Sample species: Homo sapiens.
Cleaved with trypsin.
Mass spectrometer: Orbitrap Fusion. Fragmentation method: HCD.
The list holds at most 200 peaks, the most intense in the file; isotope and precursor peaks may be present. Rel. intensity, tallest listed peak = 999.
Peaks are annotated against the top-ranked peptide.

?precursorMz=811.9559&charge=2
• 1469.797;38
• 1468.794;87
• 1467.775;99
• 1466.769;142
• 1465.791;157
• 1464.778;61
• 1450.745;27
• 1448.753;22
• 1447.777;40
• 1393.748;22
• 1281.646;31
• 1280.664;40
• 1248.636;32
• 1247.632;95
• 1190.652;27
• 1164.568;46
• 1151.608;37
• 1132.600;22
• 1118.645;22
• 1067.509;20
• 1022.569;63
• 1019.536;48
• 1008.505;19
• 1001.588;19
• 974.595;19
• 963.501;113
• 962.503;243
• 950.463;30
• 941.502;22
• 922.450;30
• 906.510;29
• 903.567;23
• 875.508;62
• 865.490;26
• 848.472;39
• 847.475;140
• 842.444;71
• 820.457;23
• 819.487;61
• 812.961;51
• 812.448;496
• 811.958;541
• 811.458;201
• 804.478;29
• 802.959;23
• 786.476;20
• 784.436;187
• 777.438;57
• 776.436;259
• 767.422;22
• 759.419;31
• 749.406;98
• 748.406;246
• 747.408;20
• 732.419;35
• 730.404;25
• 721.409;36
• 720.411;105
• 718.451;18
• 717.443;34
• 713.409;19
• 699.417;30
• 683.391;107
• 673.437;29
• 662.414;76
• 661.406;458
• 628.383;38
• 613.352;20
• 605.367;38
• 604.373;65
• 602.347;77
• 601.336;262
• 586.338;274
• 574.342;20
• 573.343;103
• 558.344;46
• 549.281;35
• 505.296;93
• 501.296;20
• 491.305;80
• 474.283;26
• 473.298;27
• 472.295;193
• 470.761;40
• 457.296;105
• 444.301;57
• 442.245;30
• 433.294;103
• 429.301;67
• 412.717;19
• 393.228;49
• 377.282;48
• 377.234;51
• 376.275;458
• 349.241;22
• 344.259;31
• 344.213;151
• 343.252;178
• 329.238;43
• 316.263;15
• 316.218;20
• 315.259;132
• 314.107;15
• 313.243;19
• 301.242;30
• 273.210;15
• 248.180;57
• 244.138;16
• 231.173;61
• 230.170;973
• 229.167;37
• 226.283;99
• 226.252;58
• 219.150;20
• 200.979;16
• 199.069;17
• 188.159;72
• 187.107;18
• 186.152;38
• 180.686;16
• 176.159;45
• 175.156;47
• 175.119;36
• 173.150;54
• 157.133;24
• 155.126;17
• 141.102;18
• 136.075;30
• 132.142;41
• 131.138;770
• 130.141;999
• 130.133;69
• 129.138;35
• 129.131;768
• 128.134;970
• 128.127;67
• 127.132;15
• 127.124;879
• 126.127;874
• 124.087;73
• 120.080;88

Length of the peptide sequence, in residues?
Its length is 10 residues.

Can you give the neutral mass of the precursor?
In daltons, 1621.897, from (m/z − 1.00728) × 2.

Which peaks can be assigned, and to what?
376.275  y1 +K[TMT6plex]
491.305  y2 +D
661.406  y4 +GL
776.436  y5 +N[Deamidated]
875.508  y6 +V
1022.569  y7 +F
1151.608  y8 +E
1280.664  y9 +E
343.252  b1 +[TMT6plex]-L
472.295  b2 +E
601.336  b3 +E
748.406  b4 +F
847.475  b5 +V
962.503  b6 +N[Deamidated]
1019.536  b7 +G
1132.600  b8 +L
1247.632  b9 +D
474.283  y2-NH3
759.419  y5-NH3
730.404  b4-H2O
315.259  a1
444.301  a2
573.343  a3
720.411  a4
802.959  precursor-H2O^2+
811.958  precursor^2+
120.080  imm F
230.170  cleaved tag
126.127  tag reporter
127.124  tag reporter
127.132  tag reporter
128.127  tag reporter
128.134  tag reporter
129.131  tag reporter
129.138  tag reporter
130.133  tag reporter
130.141  tag reporter
131.138  tag reporter
132.142  tag reporter M+1
231.173  cleaved tag M+1
316.263  a1 M+1
344.259  b1 M+1
377.282  y1 M+1
473.298  b2 M+1
574.342  a3 M+1
662.414  y4 M+1
721.409  a4 M+1
749.406  b4 M+1
777.438  y5 M+1
848.472  b5 M+1
963.501  b6 M+1
1248.636  b9 M+1

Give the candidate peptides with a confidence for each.
[TMT6plex]-LEEFVN[Deamidated]GLDK[TMT6plex] (0.99)

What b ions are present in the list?
b1, b2, b3, b4, b5, b6, b7, b8 and b9.

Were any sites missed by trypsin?
None present.

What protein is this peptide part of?
Regulation of nuclear pre-mRNA domain-containing protein 2 (RPRD2, Q5VT52), residues 250 to 259.